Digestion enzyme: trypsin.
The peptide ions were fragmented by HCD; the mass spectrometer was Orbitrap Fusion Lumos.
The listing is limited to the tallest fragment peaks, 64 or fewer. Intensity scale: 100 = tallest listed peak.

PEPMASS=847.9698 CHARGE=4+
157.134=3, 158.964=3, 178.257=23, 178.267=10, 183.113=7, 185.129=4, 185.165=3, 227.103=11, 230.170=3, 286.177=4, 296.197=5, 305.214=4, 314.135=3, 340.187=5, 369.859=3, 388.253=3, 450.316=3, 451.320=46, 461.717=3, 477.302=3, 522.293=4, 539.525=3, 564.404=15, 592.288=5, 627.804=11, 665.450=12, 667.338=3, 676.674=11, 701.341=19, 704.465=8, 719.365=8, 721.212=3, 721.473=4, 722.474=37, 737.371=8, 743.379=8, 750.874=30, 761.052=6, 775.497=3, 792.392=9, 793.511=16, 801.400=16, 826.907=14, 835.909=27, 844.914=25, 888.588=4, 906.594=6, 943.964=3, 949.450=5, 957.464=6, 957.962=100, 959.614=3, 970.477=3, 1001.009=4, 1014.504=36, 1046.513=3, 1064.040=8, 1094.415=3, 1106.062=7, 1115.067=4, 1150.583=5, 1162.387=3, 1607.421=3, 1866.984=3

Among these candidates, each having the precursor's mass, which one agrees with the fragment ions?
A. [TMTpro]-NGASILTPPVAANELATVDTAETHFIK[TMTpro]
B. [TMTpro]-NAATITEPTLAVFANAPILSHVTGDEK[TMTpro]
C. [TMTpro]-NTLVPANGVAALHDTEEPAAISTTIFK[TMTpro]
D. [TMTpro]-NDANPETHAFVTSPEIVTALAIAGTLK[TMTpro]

Result: D, [TMTpro]-NDANPETHAFVTSPEIVTALAIAGTLK[TMTpro]. The number of matched b and y ions is 2 for A, 1 for B, 1 for C and 17 for D.

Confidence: 0.99
Annotation:
451.320,y1
564.404,y2
665.450,y3
722.474,y4
793.511,y5
906.594,y6
719.365,b4
1046.513,b7
592.288,b8^2
627.804,b9^2
701.341,b10^2
750.874,b11^2
801.400,b12^2
844.914,b13^2
957.962,b15^2
1014.504,b16^2
1064.040,b17^2
704.465,y4-H2O
775.497,y5-H2O
388.253,y5-H2O^2
888.588,y6-H2O
959.614,y7-H2O
792.392,b12-H2O^2
835.909,b13-H2O^2
949.450,b15-NH3^2
157.134,int(AL-CO)
185.129,int(AL)
227.103,int(PE)
286.177,int(TAL)
314.135,int(SPE)
340.187,int(PEI)
305.214,tag ion